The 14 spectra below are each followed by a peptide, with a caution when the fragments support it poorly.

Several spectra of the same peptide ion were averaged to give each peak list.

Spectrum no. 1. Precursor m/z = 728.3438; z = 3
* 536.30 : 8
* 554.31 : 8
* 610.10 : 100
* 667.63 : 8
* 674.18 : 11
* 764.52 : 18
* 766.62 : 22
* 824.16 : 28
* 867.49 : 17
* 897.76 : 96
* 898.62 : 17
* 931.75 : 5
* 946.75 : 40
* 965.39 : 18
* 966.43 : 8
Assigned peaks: 764.52: y6 | 610.10: y10++ | 667.63: y11++ | 946.75: y15++ | 674.18: y16+++ | 554.31: b4 | 965.39: b7 | 931.75: b15++ | 766.62: y13-H3PO4++ | 897.76: y15-H3PO4++ | 867.49: b7-H3PO4 | 824.16: y14-H3PO4++ or b13++ | 966.43: b7 iso1
Peptide: YKFDS(+79.97)EDARNLVEITFR
Est. probability: 90%
Calculated monoisotopic mass: 2182.0096 Da | Cleavages seen: 7 of 16 | Organism: Plasmodium falciparum

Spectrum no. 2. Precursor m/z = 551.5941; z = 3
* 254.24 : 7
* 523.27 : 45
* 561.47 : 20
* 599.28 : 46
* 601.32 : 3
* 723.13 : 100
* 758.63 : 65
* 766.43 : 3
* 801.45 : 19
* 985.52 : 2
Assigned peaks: 801.45: y7 | 723.13: y12++ | 758.63: y13++ | 599.28: b5 | 561.47: b10++
Peptide: HAFNEPRPGDWGNR
Est. probability: 90%
Calculated monoisotopic mass: 1651.7604 Da | Cleavages seen: 5 of 13

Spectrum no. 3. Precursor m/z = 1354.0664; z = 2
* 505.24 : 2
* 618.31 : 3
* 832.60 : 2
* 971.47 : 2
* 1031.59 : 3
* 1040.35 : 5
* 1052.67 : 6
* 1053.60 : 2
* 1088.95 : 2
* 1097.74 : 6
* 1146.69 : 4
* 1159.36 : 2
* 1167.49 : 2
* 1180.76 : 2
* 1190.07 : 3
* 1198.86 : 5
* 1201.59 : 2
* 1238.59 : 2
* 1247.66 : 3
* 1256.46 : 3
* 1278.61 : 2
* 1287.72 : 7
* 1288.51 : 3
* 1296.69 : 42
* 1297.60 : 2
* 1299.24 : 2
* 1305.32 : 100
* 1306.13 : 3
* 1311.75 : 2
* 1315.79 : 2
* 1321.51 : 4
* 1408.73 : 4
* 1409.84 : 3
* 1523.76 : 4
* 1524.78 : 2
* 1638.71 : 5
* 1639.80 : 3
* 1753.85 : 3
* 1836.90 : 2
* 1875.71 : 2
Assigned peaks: 505.24: y4 | 618.31: y5 | 832.60: y7 | 1052.67: y9 | 1180.76: y10 | 1408.73: y12 | 1523.76: y13 | 1753.85: y15 | 1146.69: y19++ | 1247.66: y21++ | 1296.69: y22++ | 1875.71: b16 | 1836.90: y16-H3PO4 | 1097.74: y19-H3PO4++ | 1238.59: y21-H2O++ | 971.47: b9-H3PO4 | 1201.59: b11-H3PO4 | 1305.32: precursor-H3PO4++ | 1053.60: y9 iso1 | 1409.84: y12 iso1 | 1524.78: y13 iso1
Peptide: NVSDDIET(+79.97)DDDNNKGYTIINDEK
Est. probability: 95%
Calculated monoisotopic mass: 2706.1182 Da | Cleavages seen: 11 of 22

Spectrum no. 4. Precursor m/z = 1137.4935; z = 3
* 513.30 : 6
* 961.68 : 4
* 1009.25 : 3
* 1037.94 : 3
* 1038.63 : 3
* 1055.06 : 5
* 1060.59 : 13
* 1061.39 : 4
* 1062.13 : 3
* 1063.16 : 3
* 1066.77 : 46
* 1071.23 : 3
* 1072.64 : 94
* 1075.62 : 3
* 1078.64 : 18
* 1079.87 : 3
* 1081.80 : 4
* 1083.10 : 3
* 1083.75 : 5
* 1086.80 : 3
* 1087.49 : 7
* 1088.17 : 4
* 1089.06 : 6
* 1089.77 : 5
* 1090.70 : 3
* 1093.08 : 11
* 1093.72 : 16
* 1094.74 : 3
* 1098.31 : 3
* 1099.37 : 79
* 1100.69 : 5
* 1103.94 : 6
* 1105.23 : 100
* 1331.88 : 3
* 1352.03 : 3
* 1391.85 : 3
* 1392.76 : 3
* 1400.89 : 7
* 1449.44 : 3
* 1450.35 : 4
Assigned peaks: nothing assigned
Peptide: not identified

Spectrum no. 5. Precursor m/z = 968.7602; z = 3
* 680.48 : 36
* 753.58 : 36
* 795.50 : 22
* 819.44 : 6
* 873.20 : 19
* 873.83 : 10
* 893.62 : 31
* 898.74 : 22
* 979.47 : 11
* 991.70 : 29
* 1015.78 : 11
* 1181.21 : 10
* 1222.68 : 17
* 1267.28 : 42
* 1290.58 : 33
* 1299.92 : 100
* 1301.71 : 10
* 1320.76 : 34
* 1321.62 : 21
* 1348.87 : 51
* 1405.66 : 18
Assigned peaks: 680.48: y5 | 795.50: y6 | 991.70: y8 | 979.47: b8 | 1320.76: b11 | 873.83: b14++ | 1301.71: y10-NH3 | 1321.62: b11 iso1
Peptide: KYDLENSELEVVS(+79.97)C(+57.02)S(+79.97)PVDKEYIK
Est. probability: 35%
Not ruled out: KYDLENS(+79.97)ELEVVSC(+57.02)S(+79.97)PVDKEYIK [25%]; KY(+79.97)DLENSELEVVSC(+57.02)S(+79.97)PVDKEYIK [15%]

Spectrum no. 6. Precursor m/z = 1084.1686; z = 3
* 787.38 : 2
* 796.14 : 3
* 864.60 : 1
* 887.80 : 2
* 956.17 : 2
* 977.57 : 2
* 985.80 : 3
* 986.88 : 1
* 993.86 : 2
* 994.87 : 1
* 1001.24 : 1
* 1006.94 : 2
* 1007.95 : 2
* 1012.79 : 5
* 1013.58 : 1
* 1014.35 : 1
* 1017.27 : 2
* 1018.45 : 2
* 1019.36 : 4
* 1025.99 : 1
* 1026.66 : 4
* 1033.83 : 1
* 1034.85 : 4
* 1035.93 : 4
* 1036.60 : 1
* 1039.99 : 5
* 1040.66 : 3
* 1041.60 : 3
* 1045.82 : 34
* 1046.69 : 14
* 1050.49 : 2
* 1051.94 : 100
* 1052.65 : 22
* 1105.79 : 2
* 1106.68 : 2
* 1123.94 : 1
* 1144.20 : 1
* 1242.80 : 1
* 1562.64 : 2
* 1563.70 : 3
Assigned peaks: 977.57: y9 | 796.14: y14++ | 1562.64: b13-H3PO4 | 1051.94: precursor-H3PO4+++ | 1563.70: b13-H3PO4 iso1
Peptide: SIYEREETNQENS(+79.97)PNHHQIVLYGGSIR
Est. probability: 55%
Not ruled out: S(+79.97)IYEREETNQENSPNHHQIVLYGGSIR [25%]; SIYEREET(+79.97)NQENSPNHHQIVLYGGSIR [5%]

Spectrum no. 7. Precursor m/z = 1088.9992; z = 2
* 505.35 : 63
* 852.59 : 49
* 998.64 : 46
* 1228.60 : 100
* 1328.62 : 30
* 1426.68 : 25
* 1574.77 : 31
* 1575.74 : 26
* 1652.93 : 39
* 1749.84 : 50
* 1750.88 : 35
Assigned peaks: 505.35: y5 | 1652.93: y14 | 1749.84: y15 | 998.64: b9 | 1328.62: b11 | 1228.60: y11-H3PO4 | 1426.68: b12-NH3 | 1574.77: b14-H3PO4 | 1575.74: b14-H3PO4 iso1 | 1750.88: y15 iso1
Peptide: KNNAPNLVFYS(+79.97)DNDGLTSK
Est. probability: 85%
Calculated monoisotopic mass: 2175.9838 Da | Cleavages seen: 5 of 18 | Organism: Plasmodium falciparum

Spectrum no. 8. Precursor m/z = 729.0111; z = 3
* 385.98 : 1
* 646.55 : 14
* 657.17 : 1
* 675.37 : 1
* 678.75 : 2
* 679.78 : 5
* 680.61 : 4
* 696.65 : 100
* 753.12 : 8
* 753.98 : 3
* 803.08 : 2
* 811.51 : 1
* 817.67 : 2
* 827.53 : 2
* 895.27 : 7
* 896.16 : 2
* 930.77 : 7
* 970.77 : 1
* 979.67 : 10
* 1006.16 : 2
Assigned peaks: 646.55: y10++ | 979.67: y16++ | 753.12: y13-H3PO4++ | 895.27: y15-H3PO4++ | 930.77: y16-H3PO4++ | 696.65: precursor-H3PO4+++
Peptide: NIAHFGSS(+79.97)PKYDESQLRR
Est. probability: 75%
Not ruled out: NIAHFGS(+79.97)SPKYDESQLRR [5%]

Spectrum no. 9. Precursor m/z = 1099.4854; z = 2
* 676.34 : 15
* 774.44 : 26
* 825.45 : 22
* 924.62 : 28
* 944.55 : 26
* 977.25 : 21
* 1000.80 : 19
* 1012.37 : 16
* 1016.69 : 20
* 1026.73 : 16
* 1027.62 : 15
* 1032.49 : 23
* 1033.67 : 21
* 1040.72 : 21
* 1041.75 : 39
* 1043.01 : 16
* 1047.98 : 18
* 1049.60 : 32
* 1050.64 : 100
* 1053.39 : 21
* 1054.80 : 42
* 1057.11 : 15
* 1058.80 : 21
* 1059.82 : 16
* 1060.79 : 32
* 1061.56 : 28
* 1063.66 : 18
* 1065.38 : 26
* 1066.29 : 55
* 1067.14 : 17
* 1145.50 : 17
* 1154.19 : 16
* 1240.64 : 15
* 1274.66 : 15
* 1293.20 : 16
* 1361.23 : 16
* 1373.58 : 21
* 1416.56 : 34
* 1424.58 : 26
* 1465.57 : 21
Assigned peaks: 774.44: y6 | 1016.69: y8 | 1145.50: y9 | 1274.66: y10 | 1373.58: y11 | 825.45: b8 | 924.62: b9 | 1053.39: b10 | 1424.58: b13 | 676.34: y6-H3PO4 | 1050.64: precursor-H3PO4++
Peptide: Q(-17.03)GSVIEEVVEEEIS(+79.97)TTEEK
Est. probability: 35%
Not ruled out: Q(-17.03)GSVIEEVVEEEISTT(+79.97)EEK [30%]; Q(-17.03)GSVIEEVVEEEIST(+79.97)TEEK [25%]

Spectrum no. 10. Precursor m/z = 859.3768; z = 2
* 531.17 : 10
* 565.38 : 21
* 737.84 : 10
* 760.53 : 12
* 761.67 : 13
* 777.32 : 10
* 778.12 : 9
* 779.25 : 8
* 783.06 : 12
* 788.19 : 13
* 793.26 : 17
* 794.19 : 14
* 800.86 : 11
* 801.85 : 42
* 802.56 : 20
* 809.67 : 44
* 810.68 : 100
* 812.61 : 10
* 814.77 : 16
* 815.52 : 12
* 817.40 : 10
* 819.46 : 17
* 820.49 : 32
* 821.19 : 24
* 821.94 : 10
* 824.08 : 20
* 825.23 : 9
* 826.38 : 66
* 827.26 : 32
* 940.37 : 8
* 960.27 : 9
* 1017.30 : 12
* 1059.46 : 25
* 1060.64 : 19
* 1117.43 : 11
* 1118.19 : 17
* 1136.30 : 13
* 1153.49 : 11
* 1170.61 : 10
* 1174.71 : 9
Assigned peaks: 565.38: y5 | 1059.46: y9 | 531.17: b5 | 826.38: b7 | 940.37: b8 | 1153.49: b10 | 810.68: precursor-H3PO4++ | 827.26: b7 iso1 | 1060.64: y9 iso1
Peptide: SSENIQS(+79.97)NNVSMISK
Est. probability: 90%
Calculated monoisotopic mass: 1716.7390 Da | Cleavages seen: 5 of 14

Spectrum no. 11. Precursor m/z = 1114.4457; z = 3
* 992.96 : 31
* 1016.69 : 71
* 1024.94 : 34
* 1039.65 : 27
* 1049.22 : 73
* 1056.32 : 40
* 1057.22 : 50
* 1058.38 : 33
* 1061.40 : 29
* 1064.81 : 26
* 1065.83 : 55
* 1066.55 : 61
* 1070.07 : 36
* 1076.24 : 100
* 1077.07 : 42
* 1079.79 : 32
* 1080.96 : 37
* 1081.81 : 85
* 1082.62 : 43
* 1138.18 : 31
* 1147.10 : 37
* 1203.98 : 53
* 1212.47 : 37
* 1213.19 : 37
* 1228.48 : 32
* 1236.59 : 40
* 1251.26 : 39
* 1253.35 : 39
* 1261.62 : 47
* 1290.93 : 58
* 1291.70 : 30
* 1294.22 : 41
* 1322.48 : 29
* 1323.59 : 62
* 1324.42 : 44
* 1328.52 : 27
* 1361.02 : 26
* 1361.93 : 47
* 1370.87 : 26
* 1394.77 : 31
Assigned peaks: 1039.65: y16++ | 1147.10: y18++ | 1370.87: y22++ | 1081.81: precursor-H3PO4+++
Peptide: SQNNASGENFSQMNFYNQYS(+79.97)GANFEQER
Est. probability: 30%
Not ruled out: SQNNASGENFSQMNFY(+79.97)NQYSGANFEQER [10%]; SQNNASGENFS(+79.97)QMNFYNQYSGANFEQER [10%]

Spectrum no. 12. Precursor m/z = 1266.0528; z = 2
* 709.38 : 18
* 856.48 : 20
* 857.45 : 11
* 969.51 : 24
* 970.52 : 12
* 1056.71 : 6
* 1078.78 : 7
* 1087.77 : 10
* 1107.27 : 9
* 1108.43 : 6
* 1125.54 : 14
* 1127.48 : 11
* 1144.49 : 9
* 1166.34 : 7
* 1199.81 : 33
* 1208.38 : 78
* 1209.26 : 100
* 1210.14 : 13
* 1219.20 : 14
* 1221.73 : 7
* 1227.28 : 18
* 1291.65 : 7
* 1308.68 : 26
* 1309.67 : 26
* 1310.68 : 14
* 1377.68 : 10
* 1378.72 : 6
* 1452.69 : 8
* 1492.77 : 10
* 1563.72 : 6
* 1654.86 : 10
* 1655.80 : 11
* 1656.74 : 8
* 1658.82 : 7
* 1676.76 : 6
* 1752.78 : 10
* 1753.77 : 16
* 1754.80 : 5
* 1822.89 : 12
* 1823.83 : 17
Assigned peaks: 709.38: y6 | 856.48: y7 | 969.51: y8 | 1308.68: y11 | 1752.78: y14 | 1209.26: y20++ | 1822.89: b15 | 1291.65: y11-NH3 | 1377.68: y12-H3PO4 | 1654.86: y14-H3PO4 | 1125.54: b10-H3PO4 | 1658.82: b14-NH3 | 857.45: y7 iso1 | 970.52: y8 iso1 | 1309.67: y11 iso1 | 1378.72: y12-H3PO4 iso1 | 1655.80: y14-H3PO4 iso1
Peptide: LFASMNDYNS(+79.97)PNKLFSEQMSK
Est. probability: 85%
Calculated monoisotopic mass: 2530.0910 Da | Cleavages seen: 6 of 20

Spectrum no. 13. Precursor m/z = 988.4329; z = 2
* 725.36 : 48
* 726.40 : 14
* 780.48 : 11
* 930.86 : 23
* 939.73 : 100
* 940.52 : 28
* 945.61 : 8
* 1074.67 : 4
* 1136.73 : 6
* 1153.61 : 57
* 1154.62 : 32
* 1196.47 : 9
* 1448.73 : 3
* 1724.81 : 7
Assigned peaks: 780.48: y6 | 1153.61: y9 | 1448.73: y11 | 1724.81: y13 | 1196.47: b9 | 1136.73: y9-NH3 | 725.36: b6-H3PO4 | 939.73: precursor-H3PO4++ | 726.40: b6-H3PO4 iso1 | 1154.62: y9 iso1
Peptide: HNFENT(+79.97)PLYNNYLEK
Est. probability: 90%
Calculated monoisotopic mass: 1974.8513 Da | Cleavages seen: 4 of 14

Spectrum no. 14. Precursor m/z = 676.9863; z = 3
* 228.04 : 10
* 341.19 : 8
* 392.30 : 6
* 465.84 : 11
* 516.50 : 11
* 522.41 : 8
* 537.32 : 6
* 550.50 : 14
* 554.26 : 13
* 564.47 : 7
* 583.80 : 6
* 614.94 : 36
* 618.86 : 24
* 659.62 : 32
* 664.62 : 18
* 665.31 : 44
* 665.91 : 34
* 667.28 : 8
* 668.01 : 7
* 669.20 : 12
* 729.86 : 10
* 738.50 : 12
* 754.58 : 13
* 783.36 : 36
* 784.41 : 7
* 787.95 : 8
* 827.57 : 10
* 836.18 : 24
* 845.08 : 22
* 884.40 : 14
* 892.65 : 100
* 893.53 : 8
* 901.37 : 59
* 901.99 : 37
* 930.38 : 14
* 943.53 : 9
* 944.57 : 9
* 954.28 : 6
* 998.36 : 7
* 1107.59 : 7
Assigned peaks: 669.20: y5 | 930.38: y7 | 465.84: y7++ | 516.50: y8++ | 738.50: y12++ | 787.95: y13++ | 845.08: y14++ | 901.37: y15++ | 228.04: b2 | 341.19: b3 | 554.26: b5 | 884.40: b8 | 998.36: b9 | 550.50: b10++ | 754.58: b13++ | 537.32: b5-NH3 | 614.94: b11-H2O++ or y10-H2O++ | 783.36: b7 or y6
Peptide: NILNVNDTNTFNFM(+15.99)NNK
Est. probability: 99%
Calculated monoisotopic mass: 2027.9371 Da | Cleavages seen: 9 of 16

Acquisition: Organism(s): Plasmodium falciparum. Tandem mass spectra were obtained by CID. Fragment m/z values are accurate only to about 0.5.